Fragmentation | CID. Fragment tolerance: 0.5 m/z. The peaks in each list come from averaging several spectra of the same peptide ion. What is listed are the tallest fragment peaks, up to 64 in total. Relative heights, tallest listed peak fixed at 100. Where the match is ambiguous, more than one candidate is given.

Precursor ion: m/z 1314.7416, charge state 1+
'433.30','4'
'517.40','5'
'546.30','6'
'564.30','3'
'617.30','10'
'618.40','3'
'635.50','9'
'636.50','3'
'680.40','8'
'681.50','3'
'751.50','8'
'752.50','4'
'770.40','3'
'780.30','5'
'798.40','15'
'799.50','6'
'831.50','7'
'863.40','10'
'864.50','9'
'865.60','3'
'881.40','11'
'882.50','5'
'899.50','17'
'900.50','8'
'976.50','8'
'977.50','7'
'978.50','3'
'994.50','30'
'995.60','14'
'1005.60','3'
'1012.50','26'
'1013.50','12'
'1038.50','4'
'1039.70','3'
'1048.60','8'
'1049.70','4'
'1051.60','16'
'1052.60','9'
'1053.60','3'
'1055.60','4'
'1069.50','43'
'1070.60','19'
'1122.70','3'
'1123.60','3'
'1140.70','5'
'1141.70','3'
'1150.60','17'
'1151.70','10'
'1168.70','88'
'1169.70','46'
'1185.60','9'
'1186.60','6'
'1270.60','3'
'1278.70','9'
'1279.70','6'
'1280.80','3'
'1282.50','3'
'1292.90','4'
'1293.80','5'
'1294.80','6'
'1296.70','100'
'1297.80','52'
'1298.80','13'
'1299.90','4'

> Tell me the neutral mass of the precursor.
The neutral mass is 1313.734 Da, from (m/z − 1.00728) × 1.

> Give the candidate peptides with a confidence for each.
1. EHALLAYTLGVK - 99%

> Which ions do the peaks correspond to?
1296.70,p-H2O
1168.70,b11
1169.70,b11 isotope
1069.50,b10
994.50,b9-H2O
1012.50,b9
1070.60,b10 isotope
1150.60,b11-H2O
899.50,b8
1051.60,b10-H2O
798.40,b7
995.60,b9-H2O isotope
1013.50,b9 isotope
881.40,b8-H2O
1151.70,b11-H2O isotope
617.30,b6-H2O
1185.60,y11
635.50,b6
1052.60,b10-H2O isotope
1048.60,y10
680.40,y6
900.50,b8 isotope
799.50,b7 isotope
1186.60,y11 isotope
882.50,b8-H2O isotope
1049.70,y10 isotope
618.40,b6-H2O isotope
681.50,y6 isotope
636.50,b6 isotope

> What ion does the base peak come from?
The signal at m/z 1296.70 corresponds to p-H2O, namely the whole peptide after loss of water.